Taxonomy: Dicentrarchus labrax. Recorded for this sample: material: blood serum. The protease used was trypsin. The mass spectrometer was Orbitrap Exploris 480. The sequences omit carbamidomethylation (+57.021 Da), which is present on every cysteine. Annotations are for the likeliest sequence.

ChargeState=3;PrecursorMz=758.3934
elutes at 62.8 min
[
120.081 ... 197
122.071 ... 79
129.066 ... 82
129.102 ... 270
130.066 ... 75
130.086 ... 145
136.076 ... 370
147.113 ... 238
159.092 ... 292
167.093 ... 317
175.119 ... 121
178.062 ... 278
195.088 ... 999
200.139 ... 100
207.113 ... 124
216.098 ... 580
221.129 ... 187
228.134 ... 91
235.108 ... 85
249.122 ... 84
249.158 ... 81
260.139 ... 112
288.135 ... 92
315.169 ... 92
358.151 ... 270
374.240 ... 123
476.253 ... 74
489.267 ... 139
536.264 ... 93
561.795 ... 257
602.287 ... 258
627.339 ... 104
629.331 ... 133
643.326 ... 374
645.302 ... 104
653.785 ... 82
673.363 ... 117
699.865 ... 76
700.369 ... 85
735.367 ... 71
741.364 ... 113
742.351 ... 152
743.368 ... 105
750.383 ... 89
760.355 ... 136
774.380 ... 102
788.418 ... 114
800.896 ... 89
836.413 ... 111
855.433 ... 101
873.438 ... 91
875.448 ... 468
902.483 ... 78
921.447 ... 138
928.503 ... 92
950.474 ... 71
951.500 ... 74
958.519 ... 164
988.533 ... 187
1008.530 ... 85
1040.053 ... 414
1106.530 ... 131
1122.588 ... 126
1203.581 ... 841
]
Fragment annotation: 147.11: y1, 374.24: y3, 489.27: y4, 788.42: y7, 875.45: y8, 988.53: y9, 958.52: y17^2, 1040.05: y18^2, 195.09: b2, 358.15: b3, 627.34: b5, 1008.53: b9, 1122.59: b10, 561.80: b10^2, 643.33: b11^2, 699.87: b12^2, 800.90: b14^2, 836.41: b15^2, 950.47: b17^2, 129.10: y1-18, 130.09: y1-17, 167.09: a2, 200.14: int QV-28, 228.13: int QV, 136.08: imm(Y), 700.37: b12^2 13C
First choice: GHYIRPQVGNYLSDAIDNIK (prob. 99%)
Calculated mass: 2272.1600 Da | Precursor mass error: -0.7 ppm | Intensity explained: 50% | Backbone bonds with an ion: 13 of 19 | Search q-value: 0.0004 | From protein: Apolipoprotein A-II (apoa2, A0A8C4DAE6) | Position in protein: 114-133 | Taxon: Dicentrarchus labrax | Observed mass: 2272.158 Da | Stretches of unproven order: G1-H2, I4-R5, P6-G9, N18-I19